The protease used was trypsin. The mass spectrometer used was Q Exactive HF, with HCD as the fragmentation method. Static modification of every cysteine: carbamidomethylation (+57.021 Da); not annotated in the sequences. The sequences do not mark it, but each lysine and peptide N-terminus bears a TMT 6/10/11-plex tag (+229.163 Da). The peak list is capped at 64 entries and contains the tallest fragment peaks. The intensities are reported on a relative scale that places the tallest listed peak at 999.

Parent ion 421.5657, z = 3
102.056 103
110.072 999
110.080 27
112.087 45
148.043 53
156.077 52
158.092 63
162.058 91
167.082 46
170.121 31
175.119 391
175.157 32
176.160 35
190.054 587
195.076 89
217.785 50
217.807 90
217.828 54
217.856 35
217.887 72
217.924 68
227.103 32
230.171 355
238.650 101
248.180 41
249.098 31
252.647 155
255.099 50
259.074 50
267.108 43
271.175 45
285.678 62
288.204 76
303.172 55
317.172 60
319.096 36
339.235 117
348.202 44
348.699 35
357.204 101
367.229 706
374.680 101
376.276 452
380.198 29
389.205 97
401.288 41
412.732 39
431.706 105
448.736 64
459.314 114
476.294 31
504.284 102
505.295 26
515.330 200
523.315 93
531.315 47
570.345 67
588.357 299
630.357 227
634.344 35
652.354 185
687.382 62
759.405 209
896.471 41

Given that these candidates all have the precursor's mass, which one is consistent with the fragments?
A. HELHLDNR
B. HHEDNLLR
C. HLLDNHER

Selected: B, HHEDNLLR.

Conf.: secure, 99%
Explained peaks: 110.072 imm. H; 367.229 b1; 175.119 y1; 230.171 cleaved tag; 630.357 y5; 759.405 y6; 515.330 y4; 252.647 b2^2; 339.235 a1; 431.706 b5^2; 102.056 imm. E; 504.284 b2; 374.680 b4^2; 288.204 y2; 448.736 y7^2; 158.092 y1-NH3; 317.172 b3^2; 112.087 imm. R-NH3; 271.175 y2-NH3; 267.108 internal-HE; 896.471 y7; 401.288 y3; 476.294 a2; 249.098 internal-HE-H2O; 380.198 y6^2